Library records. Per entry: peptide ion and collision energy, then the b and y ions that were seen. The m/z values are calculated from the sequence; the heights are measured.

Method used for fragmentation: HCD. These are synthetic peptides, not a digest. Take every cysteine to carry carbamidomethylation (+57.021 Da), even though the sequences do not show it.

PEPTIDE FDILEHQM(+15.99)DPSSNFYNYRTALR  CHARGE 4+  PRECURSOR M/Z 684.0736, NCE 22
175.119 = 3 y_1;
263.103 = 100 b_2;
376.187 = 37 b_3;
378.190 = 1 b_6^2+;
489.271 = 8 b_4;
515.737 = 9 b_8^2+;
528.783 = 5 y_8^2+;
530.267 = 44 y_13^3+;
568.609 = 5 y_14^3+;
573.250 = 39 b_9^2+;
602.317 = 7 y_9^2+;
617.621 = 2 y_15^3+;
618.313 = 5 b_5;
621.777 = 2 b_10^2+;
659.339 = 13 y_10^2+;
665.293 = 6 b_11^2+;
702.855 = 22 y_11^2+;
705.994 = 21 y_17^3+;
746.371 = 14 y_12^2+;
749.008 = 36 y_18^3+;
755.372 = 3 b_6;
786.703 = 67 y_19^3+;
794.897 = 57 y_13^2+;
824.397 = 94 y_20^3+;
852.410 = 12 y_14^2+;
862.740 = 42 y_21^3+;
925.928 = 3 y_15^2+;
989.957 = 1 y_16^2+;
1030.466 = 1 b_8;
1145.493 = 8 b_9

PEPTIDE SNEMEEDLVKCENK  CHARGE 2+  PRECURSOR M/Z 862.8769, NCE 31
147.113 = 9 y_1;
202.082 = 74 b_2;
261.156 = 32 y_2;
331.125 = 100 b_3;
390.198 = 8 y_3;
462.165 = 14 b_4;
550.229 = 61 y_4;
591.208 = 15 b_5;
678.324 = 81 y_5;
697.818 = 16 y_11^2+;
762.339 = 17 y_12^2+;
777.392 = 35 y_6;
819.361 = 5 y_13^2+;
835.277 = 8 b_7;
890.476 = 34 y_7;
948.362 = 8 b_8;
1005.503 = 39 y_8;
1134.546 = 39 y_9;
1263.589 = 61 y_10;
1394.629 = 26 y_11;
1464.598 = 7 b_12;
1523.672 = 7 y_12

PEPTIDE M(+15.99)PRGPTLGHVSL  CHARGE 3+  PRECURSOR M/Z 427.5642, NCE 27
110.071 = 35 immonium H;
132.102 = 41 y_1;
219.134 = 83 y_2;
229.613 = 6 b_4^2+;
278.139 = 15 b_5^2+;
313.187 = 10 y_6^2+;
318.202 = 7 y_3;
328.663 = 17 b_6^2+;
385.205 = 8 b_7^2+;
412.237 = 5 y_8^2+;
413.716 = 6 b_8^2+;
455.261 = 8 y_4;
458.218 = 23 b_4;
482.245 = 100 b_9^2+;
512.283 = 66 y_5;
518.799 = 6 y_10^2+;
531.779 = 19 b_10^2+;
567.325 = 75 y_11^2+;
575.295 = 30 b_11^2+;
625.367 = 50 y_6;
656.318 = 40 b_6;
726.414 = 24 y_7;
769.403 = 6 b_7;
826.424 = 41 b_8;
963.483 = 3 b_9

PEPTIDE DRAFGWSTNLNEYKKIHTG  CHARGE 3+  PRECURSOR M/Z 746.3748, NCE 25
177.087 = 65 y_2;
272.135 = 19 b_2;
314.146 = 92 y_3;
367.174 = 16 b_6^2+;
423.745 = 42 y_7^2+;
427.230 = 24 y_4;
488.267 = 34 y_8^2+;
518.236 = 26 b_9^2+;
545.288 = 52 y_9^2+;
547.262 = 18 b_5;
555.325 = 58 y_5;
574.778 = 64 b_10^2+;
601.830 = 39 y_10^2+;
631.799 = 16 b_11^2+;
658.852 = 35 y_11^2+;
683.420 = 26 y_6;
696.321 = 56 b_12^2+;
709.375 = 34 y_12^2+;
733.342 = 74 b_6;
820.374 = 39 b_7;
846.483 = 55 y_7;
905.947 = 40 b_15^2+;
921.421 = 47 b_8;
962.489 = 100 b_16^2+;
975.526 = 44 y_8;
1031.019 = 66 b_17^2+;
1035.464 = 75 b_9;
1089.569 = 64 y_9;
1148.548 = 23 b_10

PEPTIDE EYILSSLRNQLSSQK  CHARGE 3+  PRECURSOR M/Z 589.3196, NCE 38
147.113 = 68 y_1;
275.171 = 16 y_2;
293.113 = 73 b_2;
362.203 = 36 y_3;
406.197 = 7 b_3;
449.235 = 43 y_4;
537.307 = 10 y_9^2+;
562.320 = 12 y_5;
580.823 = 28 y_10^2+;
624.339 = 100 y_11^2+;
680.881 = 87 y_12^2+;
690.378 = 3 y_6;
737.423 = 31 y_13^2+;
804.421 = 10 y_7;
1160.638 = 5 y_10;
1247.670 = 14 y_11

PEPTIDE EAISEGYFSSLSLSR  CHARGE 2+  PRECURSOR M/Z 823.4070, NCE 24
175.119 = 7 y_1;
201.087 = 32 b_2;
262.151 = 8 y_2;
314.171 = 16 b_3;
375.235 = 6 y_3;
401.203 = 9 b_4;
462.267 = 21 y_4;
530.246 = 7 b_5;
575.351 = 13 y_5;
587.267 = 5 b_6;
662.383 = 19 y_6;
666.825 = 16 y_12^2+;
723.367 = 19 y_13^2+;
749.415 = 44 y_7;
750.330 = 8 b_7;
896.484 = 58 y_8;
897.399 = 7 b_8;
1059.547 = 25 y_9;
1116.568 = 100 y_10;
1245.611 = 28 y_11;
1332.643 = 78 y_12

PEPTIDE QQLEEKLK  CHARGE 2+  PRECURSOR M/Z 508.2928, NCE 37
147.113 = 93 y_1;
257.124 = 18 b_2;
260.197 = 61 y_2;
370.208 = 4 b_3;
380.234 = 18 y_6^2+;
388.292 = 44 y_3;
517.334 = 68 y_4;
646.377 = 80 y_5;
759.461 = 100 y_6;
869.473 = 13 b_7;
887.520 = 5 y_7

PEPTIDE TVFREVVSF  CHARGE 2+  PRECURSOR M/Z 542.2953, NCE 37
166.086 = 100 y_1;
201.123 = 14 b_2;
253.118 = 69 y_2;
317.171 = 3 b_5^2+;
504.293 = 18 b_4;
633.336 = 44 b_5;
732.404 = 68 b_6;
736.399 = 10 y_6;
831.472 = 46 b_7;
883.467 = 55 y_7;
918.504 = 15 b_8;
982.536 = 2 y_8

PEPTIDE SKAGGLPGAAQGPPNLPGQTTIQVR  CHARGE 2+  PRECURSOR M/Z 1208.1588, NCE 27
175.119 = 25 y_1;
216.134 = 3 b_2;
274.187 = 8 y_2;
287.171 = 1 b_3;
344.193 = 1 b_4;
401.214 = 2 b_5;
402.246 = 20 y_3;
514.298 = 80 b_6;
595.320 = 2 b_14^2+;
611.351 = 6 b_7;
616.378 = 12 y_5;
652.341 = 1 b_15^2+;
668.373 = 5 b_8;
710.899 = 6 y_13^2+;
717.425 = 12 y_6;
739.410 = 23 b_9;
810.447 = 21 b_10;
838.958 = 1 y_16^2+;
845.484 = 2 y_7;
874.476 = 1 y_17^2+;
902.505 = 6 y_8;
938.505 = 38 b_11;
951.513 = 100 y_19^2+;
995.527 = 35 b_12;
999.558 = 88 y_9;
1008.055 = 7 y_20^2+;
1036.566 = 3 y_21^2+;
1065.077 = 8 y_22^2+;
1092.580 = 5 b_13;
1100.595 = 11 y_23^2+;
1112.642 = 12 y_10;
1164.643 = 2 y_24^2+;
1226.685 = 2 y_11;
1303.675 = 6 b_15;
1323.738 = 8 y_12;
1416.759 = 31 b_16;
1420.791 = 40 y_13;
1477.812 = 36 y_14;
1605.871 = 13 y_15;
1676.908 = 13 y_16;
1747.945 = 3 y_17;
1799.940 = 2 b_20;
1804.966 = 3 y_18;
1902.019 = 36 y_19

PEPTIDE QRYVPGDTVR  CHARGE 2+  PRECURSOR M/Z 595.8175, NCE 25
175.119 = 44 y_1;
285.167 = 11 b_2;
375.235 = 100 y_3;
547.299 = 20 b_4;
644.336 = 28 y_6;
743.405 = 10 y_7;
816.400 = 92 b_7;
906.468 = 29 y_8;
917.448 = 9 b_8;
1016.516 = 23 b_9;
1062.569 = 50 y_9

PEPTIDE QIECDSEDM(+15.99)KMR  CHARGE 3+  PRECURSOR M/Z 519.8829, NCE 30
175.119 = 6 y_1;
242.150 = 4 b_2;
291.149 = 19 y_4^2+;
348.662 = 8 y_5^2+;
371.193 = 1 b_3;
413.183 = 5 y_6^2+;
456.699 = 30 y_7^2+;
514.213 = 100 y_8^2+;
581.290 = 11 y_4;
594.228 = 53 y_9^2+;
626.745 = 13 b_10^2+;
658.749 = 34 y_10^2+;
696.317 = 12 y_5;
715.291 = 8 y_11^2+;
825.359 = 4 y_6;
912.391 = 7 y_7;
1027.418 = 6 y_8